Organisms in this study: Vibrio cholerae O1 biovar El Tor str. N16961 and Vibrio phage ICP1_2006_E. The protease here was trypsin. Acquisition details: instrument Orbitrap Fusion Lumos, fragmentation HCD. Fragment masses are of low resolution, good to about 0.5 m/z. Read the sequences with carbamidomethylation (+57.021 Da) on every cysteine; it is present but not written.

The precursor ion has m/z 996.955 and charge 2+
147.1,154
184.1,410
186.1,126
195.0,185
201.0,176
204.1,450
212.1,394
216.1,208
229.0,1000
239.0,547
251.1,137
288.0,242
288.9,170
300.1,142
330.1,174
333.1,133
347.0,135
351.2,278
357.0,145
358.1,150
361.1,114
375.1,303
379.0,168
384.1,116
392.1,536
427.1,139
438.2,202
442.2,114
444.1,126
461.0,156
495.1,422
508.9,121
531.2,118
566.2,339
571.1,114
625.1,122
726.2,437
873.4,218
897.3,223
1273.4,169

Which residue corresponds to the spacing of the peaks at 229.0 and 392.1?
The distance between the peaks is 163.1, which fits the residue mass of tyrosine (Y), 163.1.

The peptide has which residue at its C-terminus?
K, lysine.

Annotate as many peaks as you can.
147.1 -> y1, 186.1 -> y2-H2O, 201.0 -> a2, 204.1 -> y2, 212.1 -> b2-NH3, 229.0 -> b2, 333.1 -> y3-H2O, 351.2 -> y3, 375.1 -> b3-NH3, 392.1 -> b3, 438.2 -> y4, 461.0 -> b4-H2O, 495.1 -> y5, 566.2 -> y6, 726.2 -> y7, 873.4 -> y8, 1273.4 -> y12

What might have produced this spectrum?
NNYSQLTNNAFCAGSFGK (confident, 99%)

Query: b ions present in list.
b2 and b3.

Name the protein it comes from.
Trypsin, putative (VC_1649, Q9KRJ1, Vibrio cholerae), residues 201 to 218.